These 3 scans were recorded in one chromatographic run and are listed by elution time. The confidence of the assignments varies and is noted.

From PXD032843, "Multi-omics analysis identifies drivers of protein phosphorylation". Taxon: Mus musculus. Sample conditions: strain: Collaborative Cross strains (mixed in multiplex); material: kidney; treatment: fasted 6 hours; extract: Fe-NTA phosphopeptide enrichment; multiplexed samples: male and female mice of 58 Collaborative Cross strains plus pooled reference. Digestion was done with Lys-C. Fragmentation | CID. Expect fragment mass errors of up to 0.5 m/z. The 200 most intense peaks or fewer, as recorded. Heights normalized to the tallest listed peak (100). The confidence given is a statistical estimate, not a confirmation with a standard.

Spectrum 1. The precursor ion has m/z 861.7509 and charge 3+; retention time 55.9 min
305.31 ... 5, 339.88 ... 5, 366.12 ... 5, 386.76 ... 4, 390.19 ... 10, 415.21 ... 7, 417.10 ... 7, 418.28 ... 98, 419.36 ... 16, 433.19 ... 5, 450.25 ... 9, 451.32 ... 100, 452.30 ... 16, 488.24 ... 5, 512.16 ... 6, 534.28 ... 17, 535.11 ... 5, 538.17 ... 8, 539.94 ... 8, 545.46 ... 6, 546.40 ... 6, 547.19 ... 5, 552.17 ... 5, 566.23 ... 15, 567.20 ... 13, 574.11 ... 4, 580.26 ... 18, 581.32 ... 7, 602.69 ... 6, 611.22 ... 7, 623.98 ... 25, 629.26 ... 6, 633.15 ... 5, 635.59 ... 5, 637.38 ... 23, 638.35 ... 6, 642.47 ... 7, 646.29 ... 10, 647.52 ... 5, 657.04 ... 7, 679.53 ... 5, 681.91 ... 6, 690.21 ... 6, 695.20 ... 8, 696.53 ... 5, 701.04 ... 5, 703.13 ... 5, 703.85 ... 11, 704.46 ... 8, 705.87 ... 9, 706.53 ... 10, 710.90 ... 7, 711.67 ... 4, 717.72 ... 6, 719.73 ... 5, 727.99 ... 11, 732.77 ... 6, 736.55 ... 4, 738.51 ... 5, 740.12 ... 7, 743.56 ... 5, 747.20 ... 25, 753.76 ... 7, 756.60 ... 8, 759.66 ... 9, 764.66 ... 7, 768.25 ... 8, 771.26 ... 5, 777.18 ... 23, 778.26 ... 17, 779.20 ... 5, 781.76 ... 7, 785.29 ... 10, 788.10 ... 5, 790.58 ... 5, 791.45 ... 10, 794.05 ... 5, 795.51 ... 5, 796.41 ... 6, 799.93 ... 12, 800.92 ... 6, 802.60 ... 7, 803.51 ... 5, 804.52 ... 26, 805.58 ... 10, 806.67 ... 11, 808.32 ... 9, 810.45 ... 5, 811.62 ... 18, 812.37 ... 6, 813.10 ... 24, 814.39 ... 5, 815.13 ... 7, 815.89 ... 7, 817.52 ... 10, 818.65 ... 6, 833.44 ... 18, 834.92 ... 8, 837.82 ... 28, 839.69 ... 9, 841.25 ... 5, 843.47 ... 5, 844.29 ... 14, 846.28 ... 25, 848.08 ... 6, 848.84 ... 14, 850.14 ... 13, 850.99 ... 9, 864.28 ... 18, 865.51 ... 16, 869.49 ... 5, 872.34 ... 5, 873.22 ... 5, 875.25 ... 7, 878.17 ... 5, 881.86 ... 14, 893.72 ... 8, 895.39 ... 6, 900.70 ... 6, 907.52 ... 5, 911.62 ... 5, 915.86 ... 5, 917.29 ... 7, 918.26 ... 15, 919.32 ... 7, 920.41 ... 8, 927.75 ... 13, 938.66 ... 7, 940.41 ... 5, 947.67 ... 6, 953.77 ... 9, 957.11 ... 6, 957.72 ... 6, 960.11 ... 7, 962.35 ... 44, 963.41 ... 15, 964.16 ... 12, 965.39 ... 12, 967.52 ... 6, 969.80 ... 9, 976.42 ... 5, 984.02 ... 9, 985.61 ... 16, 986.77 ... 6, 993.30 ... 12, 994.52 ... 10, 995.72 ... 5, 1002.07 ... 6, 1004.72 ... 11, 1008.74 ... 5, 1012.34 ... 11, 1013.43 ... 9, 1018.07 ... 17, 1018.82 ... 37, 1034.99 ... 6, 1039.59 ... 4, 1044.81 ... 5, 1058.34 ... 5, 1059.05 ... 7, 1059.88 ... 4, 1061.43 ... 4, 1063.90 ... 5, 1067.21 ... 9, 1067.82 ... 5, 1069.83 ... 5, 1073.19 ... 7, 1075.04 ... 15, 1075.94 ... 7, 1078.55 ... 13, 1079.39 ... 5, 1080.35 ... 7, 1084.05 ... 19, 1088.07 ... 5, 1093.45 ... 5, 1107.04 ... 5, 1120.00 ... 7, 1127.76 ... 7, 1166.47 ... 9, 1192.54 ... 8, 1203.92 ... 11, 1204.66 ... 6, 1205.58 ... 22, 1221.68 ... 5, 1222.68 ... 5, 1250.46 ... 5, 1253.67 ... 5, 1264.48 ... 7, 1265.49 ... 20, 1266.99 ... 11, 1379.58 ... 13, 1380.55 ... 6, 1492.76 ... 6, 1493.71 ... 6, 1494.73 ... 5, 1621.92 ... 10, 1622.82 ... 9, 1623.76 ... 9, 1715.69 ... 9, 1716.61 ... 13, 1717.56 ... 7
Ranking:
#1 (tmtpro)-LPMGSQC(cam)SVDLESAS(ph)GEK(tmtpro)	0.95
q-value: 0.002; From protein: Tenascin (Tnc, Q80YX1)
Peak labels: y_1 451.32 | y_2 580.26 | y_3 637.38 | y_4 804.52 | y_6 962.35 | y_8 1204.66 | y_12++ 833.44 | b_1 418.28 | b_3 646.29 | b_7 1078.55 | b_10 1379.58 | b_11 1492.76 | b_11++ 747.20 | b_12 1621.92 | b_12++ 811.62 | b_17++ 1067.21 | y_11-H3PO4++ 704.46 | y_15-H3PO4++ 920.41 | b_9-H2O++ 623.98 | b_17-H3PO4++ 1018.07 | b_1 iso1 419.36 | y_1 iso1 452.30 | y_2 iso1 581.32 | y_3 iso1 638.35 | y_4 iso1 805.58 | y_6 iso1 963.41 | b_7 iso1 1079.39 | b_10 iso1 1380.55 | b_11 iso1 1493.71 | b_12 iso1 1622.82

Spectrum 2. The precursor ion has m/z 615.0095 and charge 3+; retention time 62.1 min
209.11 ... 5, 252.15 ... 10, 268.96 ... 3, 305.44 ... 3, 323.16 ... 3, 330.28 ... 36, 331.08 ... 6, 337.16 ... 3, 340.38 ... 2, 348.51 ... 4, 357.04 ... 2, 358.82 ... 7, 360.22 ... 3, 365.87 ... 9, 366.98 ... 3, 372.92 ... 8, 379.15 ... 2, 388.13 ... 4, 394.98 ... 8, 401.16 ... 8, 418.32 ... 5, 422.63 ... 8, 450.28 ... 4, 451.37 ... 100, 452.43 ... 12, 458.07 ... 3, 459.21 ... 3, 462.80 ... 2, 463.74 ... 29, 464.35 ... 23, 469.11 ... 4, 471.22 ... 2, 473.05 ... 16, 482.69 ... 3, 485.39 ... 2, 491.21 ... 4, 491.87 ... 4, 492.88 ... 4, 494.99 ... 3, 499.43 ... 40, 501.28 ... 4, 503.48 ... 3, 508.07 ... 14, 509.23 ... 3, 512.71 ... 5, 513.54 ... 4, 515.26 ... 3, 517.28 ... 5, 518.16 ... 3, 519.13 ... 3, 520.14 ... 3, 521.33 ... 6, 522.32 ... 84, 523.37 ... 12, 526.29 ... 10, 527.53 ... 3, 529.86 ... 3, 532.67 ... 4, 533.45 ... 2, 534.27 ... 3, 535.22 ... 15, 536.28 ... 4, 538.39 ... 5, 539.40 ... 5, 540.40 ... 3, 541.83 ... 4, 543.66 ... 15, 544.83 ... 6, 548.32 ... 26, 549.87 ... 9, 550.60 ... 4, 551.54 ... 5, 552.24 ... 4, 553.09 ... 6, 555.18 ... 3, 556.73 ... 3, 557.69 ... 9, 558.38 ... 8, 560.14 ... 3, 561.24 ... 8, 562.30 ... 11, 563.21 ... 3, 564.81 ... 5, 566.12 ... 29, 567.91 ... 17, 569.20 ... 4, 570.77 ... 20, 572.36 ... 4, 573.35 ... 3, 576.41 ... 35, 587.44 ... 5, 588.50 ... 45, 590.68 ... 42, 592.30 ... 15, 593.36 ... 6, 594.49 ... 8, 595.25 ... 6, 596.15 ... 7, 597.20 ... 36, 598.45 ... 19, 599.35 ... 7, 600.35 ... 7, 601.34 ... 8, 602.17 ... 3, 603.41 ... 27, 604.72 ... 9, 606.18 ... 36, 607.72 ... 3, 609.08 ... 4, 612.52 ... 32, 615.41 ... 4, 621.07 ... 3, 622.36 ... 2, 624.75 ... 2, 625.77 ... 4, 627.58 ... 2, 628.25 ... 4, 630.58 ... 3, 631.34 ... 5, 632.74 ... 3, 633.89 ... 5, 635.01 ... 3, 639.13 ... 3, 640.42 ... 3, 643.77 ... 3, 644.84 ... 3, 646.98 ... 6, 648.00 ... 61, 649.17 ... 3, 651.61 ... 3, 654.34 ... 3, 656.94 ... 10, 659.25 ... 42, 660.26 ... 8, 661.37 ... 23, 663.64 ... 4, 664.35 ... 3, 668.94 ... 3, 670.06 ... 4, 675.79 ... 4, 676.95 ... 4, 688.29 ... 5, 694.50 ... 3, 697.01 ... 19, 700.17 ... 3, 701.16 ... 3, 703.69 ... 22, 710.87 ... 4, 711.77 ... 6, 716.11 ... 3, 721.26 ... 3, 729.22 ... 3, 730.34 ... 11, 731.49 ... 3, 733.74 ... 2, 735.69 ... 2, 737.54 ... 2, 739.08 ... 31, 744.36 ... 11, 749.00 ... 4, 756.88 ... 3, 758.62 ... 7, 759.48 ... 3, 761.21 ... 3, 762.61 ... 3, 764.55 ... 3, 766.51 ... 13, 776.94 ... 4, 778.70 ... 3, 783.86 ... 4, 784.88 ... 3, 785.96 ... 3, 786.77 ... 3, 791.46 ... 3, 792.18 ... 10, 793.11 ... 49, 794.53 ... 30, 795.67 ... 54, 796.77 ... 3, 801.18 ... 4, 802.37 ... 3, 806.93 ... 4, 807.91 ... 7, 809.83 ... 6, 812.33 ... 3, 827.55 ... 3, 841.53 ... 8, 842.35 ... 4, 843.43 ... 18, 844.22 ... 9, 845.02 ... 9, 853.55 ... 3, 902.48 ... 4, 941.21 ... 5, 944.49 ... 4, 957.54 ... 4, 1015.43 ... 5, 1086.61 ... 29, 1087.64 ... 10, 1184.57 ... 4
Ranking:
#1 (tmtpro)-WAS(ph)LVTAAHAK(tmtpro)	0.98
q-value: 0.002; From protein: Unconventional myosin-VIIb (Myo7b, Q99MZ6)
Peak labels: y_1 451.37 | y_2 522.32 | y_3 659.25 | y_3++ 330.28 | y_4 730.34 | y_4++ 365.87 | y_6 902.48 | b_2 562.30 | b_8 1184.57 | b_9++ 661.37 | b_10++ 697.01 | b_4-H3PO4 744.36 | b_5-H3PO4 843.43 | b_6-H3PO4++ 473.05 | b_7-H2O++ 548.32 | b_8-H3PO4 1086.61 | b_8-H3PO4++ 543.66 | b_9-H3PO4++ 612.52 | b_10-H3PO4++ 648.00 | y_8++ or b_7++ 557.69 | y_1 iso1 452.43 | y_2 iso1 523.37 | b_2 iso1 563.21 | y_3 iso1 660.26 | y_4 iso1 731.49 | b_8-H3PO4 iso1 1087.64

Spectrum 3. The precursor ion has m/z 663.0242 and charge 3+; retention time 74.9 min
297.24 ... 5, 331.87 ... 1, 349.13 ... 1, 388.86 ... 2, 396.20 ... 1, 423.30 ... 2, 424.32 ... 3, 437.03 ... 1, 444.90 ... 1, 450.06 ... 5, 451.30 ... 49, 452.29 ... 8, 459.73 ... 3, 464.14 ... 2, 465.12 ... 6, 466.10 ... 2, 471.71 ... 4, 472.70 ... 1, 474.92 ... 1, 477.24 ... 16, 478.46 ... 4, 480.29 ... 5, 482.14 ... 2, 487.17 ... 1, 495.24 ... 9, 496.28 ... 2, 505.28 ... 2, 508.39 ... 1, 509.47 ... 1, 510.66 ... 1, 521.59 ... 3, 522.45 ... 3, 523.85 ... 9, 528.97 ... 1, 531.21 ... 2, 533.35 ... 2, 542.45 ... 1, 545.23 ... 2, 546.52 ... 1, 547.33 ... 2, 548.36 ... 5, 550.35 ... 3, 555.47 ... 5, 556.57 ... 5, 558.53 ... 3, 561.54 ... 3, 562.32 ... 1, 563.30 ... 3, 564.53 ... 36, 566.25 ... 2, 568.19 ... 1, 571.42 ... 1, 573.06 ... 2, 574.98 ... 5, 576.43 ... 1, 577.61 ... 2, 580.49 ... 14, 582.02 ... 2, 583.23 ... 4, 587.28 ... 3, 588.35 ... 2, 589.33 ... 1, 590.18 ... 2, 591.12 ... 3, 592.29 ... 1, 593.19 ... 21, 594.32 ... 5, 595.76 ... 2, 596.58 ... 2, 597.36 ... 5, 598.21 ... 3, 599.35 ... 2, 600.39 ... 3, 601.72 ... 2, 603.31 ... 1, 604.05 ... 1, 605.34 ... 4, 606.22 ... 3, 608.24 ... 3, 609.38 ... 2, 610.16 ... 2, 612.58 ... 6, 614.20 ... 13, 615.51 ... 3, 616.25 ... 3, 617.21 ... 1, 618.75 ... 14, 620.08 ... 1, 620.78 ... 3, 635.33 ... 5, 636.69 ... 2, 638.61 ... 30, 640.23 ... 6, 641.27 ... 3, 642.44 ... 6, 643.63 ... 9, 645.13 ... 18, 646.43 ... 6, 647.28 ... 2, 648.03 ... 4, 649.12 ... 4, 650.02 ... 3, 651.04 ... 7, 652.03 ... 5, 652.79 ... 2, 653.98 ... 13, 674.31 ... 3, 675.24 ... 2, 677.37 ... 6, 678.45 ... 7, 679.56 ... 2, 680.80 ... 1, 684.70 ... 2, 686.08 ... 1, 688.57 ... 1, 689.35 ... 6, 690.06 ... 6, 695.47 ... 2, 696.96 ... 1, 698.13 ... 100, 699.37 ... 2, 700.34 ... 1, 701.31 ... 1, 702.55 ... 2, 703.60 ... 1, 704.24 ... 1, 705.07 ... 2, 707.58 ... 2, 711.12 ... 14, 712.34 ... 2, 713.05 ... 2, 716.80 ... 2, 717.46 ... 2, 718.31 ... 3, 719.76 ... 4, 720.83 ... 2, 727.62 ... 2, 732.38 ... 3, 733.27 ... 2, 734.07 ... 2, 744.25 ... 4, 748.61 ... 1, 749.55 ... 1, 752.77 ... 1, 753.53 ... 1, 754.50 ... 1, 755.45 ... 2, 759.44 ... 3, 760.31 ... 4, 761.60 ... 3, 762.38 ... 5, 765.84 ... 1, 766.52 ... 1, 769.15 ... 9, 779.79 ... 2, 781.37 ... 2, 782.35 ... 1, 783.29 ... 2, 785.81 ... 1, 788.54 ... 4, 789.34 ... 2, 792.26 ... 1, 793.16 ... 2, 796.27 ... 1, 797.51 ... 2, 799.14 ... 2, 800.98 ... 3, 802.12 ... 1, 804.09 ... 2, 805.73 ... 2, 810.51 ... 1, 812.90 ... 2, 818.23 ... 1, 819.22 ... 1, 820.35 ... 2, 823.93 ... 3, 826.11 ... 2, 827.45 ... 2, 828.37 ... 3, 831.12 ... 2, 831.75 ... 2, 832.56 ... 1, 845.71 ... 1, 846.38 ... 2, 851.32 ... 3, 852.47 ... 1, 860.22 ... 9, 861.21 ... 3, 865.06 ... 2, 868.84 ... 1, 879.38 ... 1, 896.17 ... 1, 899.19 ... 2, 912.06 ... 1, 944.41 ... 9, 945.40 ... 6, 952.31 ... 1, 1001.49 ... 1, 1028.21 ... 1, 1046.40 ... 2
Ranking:
#1 (ac)-SS(ph)PAQPAVPAPLANLK(tmtpro)	0.80
#2 (ac)-S(ph)SPAQPAVPAPLANLK(tmtpro)	0.15
From protein: Aldehyde dehydrogenase, cytosolic 1 (Aldh1a7, O35945)
Peak labels for the first candidate: y_1 451.30 | y_3 678.45 | y_9++ 614.20 | y_11++ 698.13 | b_4 465.12 | b_5 593.19 | b_8 860.22 | b_15++ 769.15 | b_5-H3PO4 495.24 | b_8-H3PO4 762.38 | y_8++ or y_2 564.53 | y_1 iso1 452.29 | b_4 iso1 466.10 | b_5-H3PO4 iso1 496.28 | b_5 iso1 594.32 | y_3 iso1 679.56 | b_8 iso1 861.21